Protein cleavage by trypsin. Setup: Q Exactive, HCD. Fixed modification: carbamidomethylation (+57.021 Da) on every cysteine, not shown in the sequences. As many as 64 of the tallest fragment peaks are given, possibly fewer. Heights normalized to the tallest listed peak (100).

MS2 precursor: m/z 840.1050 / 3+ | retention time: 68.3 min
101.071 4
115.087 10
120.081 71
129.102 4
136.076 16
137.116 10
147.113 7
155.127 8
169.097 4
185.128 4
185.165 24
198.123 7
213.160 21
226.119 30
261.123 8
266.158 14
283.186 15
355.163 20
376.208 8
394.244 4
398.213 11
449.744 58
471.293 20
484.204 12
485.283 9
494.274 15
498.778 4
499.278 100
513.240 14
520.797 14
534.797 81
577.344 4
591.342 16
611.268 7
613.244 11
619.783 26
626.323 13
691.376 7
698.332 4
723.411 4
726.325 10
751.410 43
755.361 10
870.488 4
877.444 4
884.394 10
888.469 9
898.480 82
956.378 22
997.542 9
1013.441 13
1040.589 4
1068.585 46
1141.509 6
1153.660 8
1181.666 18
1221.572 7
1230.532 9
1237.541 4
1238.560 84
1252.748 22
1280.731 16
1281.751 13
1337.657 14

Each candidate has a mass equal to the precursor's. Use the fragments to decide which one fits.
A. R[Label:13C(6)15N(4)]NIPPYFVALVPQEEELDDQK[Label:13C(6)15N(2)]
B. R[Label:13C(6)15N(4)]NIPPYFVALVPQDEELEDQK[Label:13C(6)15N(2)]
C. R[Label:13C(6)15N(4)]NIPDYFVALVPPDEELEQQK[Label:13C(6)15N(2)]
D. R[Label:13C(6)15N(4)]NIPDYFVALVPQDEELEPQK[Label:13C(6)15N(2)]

Answer: A

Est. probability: 0.99
Peaks accounted for:
Imm-Q 101.071
Imm-F 120.081
Imm-Y 136.076
y1-H2O 137.116
y1 155.127
internal AL 185.128
internal LV-CO 185.165
internal PQ-CO 198.123
internal LV 213.160
internal PQ 226.119
internal PY 261.123
y2-NH3 266.158
y2 283.186
internal PQE 355.163
b6(2+) 376.208
b3 394.244
y3 398.213
b7(2+) 449.744
internal PQEE 484.204
b8(2+) 499.278
y4 513.240
b9(2+) 534.797
b10(2+) 591.342
y10-NH3(2+) 611.268
internal PQEEE 613.244
y10(2+) 619.783
y5 626.323
internal PYFVAL 691.376
internal PQEEEL 726.325
b6 751.410
y6 755.361
a7 870.488
y7 884.394
b7 898.480
b8 997.542
y8 1013.441
a9 1040.589
b9 1068.585
y9 1141.509
b10 1181.666
y10 1238.560
a11 1252.748
b11 1280.731